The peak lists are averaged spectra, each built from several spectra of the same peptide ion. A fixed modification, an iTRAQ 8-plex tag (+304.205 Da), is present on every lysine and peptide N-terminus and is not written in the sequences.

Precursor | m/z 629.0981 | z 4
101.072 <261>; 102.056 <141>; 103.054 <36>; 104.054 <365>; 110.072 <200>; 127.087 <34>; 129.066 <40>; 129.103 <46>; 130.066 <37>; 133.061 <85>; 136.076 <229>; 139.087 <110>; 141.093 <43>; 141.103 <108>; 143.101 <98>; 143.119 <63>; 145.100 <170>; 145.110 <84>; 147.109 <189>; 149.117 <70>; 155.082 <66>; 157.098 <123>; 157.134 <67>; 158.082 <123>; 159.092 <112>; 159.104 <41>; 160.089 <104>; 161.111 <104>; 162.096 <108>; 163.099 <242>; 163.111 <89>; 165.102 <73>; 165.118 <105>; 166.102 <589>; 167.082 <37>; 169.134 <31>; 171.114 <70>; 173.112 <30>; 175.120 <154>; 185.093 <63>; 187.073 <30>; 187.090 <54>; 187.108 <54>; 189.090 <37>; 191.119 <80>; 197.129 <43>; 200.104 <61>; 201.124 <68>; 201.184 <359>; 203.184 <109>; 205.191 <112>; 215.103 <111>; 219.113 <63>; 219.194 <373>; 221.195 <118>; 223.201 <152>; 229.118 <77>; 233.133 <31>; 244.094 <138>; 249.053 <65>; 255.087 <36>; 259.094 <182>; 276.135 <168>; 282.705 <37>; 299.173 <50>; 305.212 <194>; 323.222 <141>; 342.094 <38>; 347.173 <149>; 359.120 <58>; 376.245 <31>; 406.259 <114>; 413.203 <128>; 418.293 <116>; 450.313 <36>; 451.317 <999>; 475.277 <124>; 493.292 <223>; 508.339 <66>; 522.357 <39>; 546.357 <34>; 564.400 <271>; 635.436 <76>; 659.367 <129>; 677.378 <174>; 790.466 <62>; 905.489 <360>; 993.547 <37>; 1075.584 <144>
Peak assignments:
451.317  y1 +K
564.400  y2 +L
282.705  y2++
635.436  y3 +A
993.547  y6 +DQD
406.259  b1 +T
493.292  b2 +S
677.378  b4 +PS
790.466  b5 +I
905.489  b6 +D
1075.584  b8 +VA
475.277  b2-H2O
659.367  b4-H2O
299.173  QAV internal
347.173  AFQ internal
359.120  DQD internal
413.203  PSID internal
101.072  immonium Q
305.212  cleaved tag
Possible peptides:
- TSPSIDVAFQAVDQDALK - almost certain
Mods: only the fixed ones
Chemical formula: C97[13C]14H181N27[15N]2O36
Calculated mass: 2512.3634 Da
Backbone bonds with an ion: 10 of 17
Protein: Isoleucine--tRNA ligase (ileS, P00956)
Position in protein: 206-223
Protein's organism: Escherichia coli
Stretches of unproven order: P3-S4, V7-A8, F9-V12, D13-D15

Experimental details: The origin of the sample is Escherichia coli. Fragmented by HCD.